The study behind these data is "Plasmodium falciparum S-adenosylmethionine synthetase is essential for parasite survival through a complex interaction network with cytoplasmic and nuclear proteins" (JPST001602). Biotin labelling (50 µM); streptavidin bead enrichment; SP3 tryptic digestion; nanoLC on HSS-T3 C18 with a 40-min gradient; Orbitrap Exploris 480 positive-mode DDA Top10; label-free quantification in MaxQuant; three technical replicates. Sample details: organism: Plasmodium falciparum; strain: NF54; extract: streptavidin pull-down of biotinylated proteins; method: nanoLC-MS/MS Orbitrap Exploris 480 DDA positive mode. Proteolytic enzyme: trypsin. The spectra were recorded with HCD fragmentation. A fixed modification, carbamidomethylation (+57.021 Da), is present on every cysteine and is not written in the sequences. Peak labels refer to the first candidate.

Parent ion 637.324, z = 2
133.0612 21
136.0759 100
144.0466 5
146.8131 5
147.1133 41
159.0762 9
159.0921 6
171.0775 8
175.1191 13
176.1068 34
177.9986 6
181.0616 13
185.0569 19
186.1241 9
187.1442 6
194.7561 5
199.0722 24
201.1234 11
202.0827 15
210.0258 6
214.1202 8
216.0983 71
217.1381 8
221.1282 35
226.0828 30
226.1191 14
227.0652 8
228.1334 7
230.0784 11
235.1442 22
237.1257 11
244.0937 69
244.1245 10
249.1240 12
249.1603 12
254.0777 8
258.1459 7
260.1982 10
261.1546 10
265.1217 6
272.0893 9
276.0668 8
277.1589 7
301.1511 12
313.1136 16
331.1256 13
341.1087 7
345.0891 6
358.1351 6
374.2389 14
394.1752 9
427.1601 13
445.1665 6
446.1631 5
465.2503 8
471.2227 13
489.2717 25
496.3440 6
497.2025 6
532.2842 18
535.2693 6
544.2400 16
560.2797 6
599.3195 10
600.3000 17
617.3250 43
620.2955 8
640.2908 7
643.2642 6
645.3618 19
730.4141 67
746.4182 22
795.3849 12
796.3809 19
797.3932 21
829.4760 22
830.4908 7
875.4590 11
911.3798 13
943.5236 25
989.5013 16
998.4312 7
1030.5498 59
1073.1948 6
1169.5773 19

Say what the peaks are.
{"147.11": "y(1) +K", "260.20": "y(2) +I", "374.24": "y(3) +N", "489.27": "y(4) +D", "617.33": "y(5) +Q", "730.41": "y(6) +I", "829.48": "y(7) +V", "943.52": "y(8) +N", "1030.55": "y(9) +S", "244.09": "b(2) +NE", "331.13": "b(3) +S", "445.17": "b(4) +N", "544.24": "b(5) +V", "599.32": "y(5)-18", "600.30": "y(5)-17", "226.08": "b(2)-18", "227.07": "b(2)-17", "313.11": "b(3)-18", "427.16": "b(4)-18", "640.29": "b(6)-17", "216.10": "a(2)", "186.12": "internal-NV-28", "202.08": "internal-SN", "214.12": "internal-NV", "228.13": "internal-NI", "230.08": "internal-DN", "301.15": "internal-SNV", "358.14": "internal-QDN", "471.22": "internal-IQDN"}

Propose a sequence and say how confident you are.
{"NESNVIQDNIK": 0.99}

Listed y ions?
y1, y2, y3, y4, y5, y6, y7, y8 and y9.

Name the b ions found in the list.
b2, b3, b4 and b5.

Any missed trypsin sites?
No missed sites.

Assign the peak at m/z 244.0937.
You are looking at b(2) at m/z 244.0937, which corresponds to the first 2 residues (NE), charge 1+.